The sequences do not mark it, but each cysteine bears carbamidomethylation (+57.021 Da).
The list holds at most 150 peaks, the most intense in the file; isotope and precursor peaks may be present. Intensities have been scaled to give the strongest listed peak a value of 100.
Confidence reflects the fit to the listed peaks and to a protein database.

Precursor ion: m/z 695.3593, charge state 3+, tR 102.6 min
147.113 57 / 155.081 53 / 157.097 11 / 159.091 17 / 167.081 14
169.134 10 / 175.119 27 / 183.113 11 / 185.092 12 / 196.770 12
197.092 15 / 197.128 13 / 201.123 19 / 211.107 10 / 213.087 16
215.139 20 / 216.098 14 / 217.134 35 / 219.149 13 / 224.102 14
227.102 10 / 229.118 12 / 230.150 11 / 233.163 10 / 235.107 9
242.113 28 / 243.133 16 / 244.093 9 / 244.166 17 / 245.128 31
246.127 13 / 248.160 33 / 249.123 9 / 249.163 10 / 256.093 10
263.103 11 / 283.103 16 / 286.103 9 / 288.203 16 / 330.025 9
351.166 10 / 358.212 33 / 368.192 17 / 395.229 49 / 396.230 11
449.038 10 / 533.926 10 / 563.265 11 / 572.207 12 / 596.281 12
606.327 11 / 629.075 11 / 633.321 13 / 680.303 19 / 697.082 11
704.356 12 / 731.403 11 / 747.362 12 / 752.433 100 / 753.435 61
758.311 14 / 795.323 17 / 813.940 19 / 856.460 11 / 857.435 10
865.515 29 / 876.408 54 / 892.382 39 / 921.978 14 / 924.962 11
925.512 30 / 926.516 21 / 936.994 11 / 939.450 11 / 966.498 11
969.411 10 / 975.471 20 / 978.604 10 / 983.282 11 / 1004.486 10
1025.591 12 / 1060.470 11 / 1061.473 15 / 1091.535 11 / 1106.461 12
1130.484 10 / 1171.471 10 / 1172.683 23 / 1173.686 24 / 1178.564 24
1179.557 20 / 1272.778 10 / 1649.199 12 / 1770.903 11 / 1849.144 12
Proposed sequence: GPSSESMHVGHLIPFIFTK (prob. 0.99)
Mods: none; Molecular formula: C96H146N24O26S; Monoisotopic mass: 2083.0561 Da; Precursor mass error: -0.0 ppm; Bond coverage: 11 of 18; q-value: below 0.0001; Source protein: Tryptophan--tRNA ligase, cytoplasmic (wars1, A0A8C4DBT9)
Identified fragments:
  752.433 y6
  753.435 y6 iso1
  147.113 y1
  155.081 b2
  395.229 y3
  248.160 y2
  358.212 internal IPF
  865.515 y7
  242.113 b3
  1173.686 y10 iso1
  1172.683 y10
  813.940 y14^2
  921.978 y16^2
  224.102 b3-H2O
  1106.461 b11
  606.327 internal PFIFT
  230.150 y2-H2O
  396.230 y3 iso1
  978.604 y8
  249.163 y2 iso1
  969.411 b10

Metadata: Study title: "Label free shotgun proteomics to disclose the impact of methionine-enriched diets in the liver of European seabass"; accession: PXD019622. Material from Dicentrarchus labrax was analysed. Digestion of the proteins employed trypsin. The instrument was Q Exactive.